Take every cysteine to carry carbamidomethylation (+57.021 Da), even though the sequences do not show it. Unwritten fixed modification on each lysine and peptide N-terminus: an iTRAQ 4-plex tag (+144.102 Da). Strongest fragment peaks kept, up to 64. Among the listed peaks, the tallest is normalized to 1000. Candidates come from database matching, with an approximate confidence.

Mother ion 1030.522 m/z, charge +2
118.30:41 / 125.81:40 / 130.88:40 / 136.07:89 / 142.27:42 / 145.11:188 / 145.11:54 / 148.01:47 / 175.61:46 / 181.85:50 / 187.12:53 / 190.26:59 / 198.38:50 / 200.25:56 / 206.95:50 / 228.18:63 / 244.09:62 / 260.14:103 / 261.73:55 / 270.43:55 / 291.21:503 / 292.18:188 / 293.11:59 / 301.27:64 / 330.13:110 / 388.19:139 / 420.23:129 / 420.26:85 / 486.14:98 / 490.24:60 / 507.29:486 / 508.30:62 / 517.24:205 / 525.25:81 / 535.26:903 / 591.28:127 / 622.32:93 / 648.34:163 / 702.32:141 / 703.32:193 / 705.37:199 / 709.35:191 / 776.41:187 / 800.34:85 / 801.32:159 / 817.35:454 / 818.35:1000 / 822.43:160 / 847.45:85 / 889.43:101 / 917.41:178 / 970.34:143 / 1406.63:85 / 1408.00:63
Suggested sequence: FQDLGAAYEVLSDSEK
Assignment confidence: 0.99
Other contenders: none
Elemental formula: C86[13C]6H142N20[15N]2O31; Monoisotopic mass: 2059.0353 Da; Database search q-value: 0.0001; From protein: DnaJ homolog subfamily B member 11 (Dnajb11, Q99KV1); Residues whose order the peaks leave open: Y8-V10
What each peak is: imm(Y) = 136.07, cleaved tag = 145.11, QD internal = 244.09, y1 = 291.21, b1 = 292.18, YE internal = 293.11, b2 = 420.23, y2 = 420.26, y3 = 507.29, b3 = 535.26, y4 = 622.32, b4 = 648.34, b5 = 705.37, y5 = 709.35, b6 = 776.41, y6 = 822.43, b7 = 847.45

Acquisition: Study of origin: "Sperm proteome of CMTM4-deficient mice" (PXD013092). The material is from Mus musculus. Recorded for this sample: material: sperm; itraq mix: Cmtm4 knockout and wild type. enzyme=trypsin. Mass spectrometer used: Q Exactive.